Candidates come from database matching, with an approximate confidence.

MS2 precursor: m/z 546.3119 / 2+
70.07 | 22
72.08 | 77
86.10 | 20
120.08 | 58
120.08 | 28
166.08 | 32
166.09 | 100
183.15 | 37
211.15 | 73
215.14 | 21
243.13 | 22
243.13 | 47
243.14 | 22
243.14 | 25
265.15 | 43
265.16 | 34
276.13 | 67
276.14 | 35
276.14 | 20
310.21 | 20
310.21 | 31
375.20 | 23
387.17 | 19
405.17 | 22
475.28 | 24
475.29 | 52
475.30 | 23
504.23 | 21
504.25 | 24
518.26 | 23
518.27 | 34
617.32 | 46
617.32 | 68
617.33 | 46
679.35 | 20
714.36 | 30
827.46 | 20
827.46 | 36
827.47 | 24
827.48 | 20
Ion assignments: 166.09 is y1 +F | 265.15 is y2 +V | 475.29 is y4 +PL | 243.13 is b2 +LE | 518.26 is b4 +FQ | 617.33 is b5 +V | 827.47 is b7 +PL | 215.14 is a2 | 310.21 is int VPL | 375.20 is int FQV | 405.17 is int EFQ | 120.08 is imm F
Top hit: LEFQVPLVF (0.99)
Calculated monoisotopic mass: 1090.6063 Da
Mass error: +2.7 ppm
Bond coverage: 5 of 8
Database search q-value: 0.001
Protein match: Protein WWC3 (WWC3, Q9ULE0)
Organism: Homo sapiens
Precursor neutral mass: 1090.609 Da
Residues whose order the peaks leave open: L1-E2, F3-Q4, P6-L7

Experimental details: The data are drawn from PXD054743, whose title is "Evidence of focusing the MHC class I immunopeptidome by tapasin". The sample was sourced from Homo sapiens. Sample details: strain: LCL 721.220; material: B-lymphoblast cell line; genotype: HLA-B*44:05 W147A mutant with tapasin; extract: MHC class I immunoaffinity purified peptides, acid eluted; fraction: 1. Measurement was carried out with no protease digestion. Instrument for these spectra: TripleTOF 5600.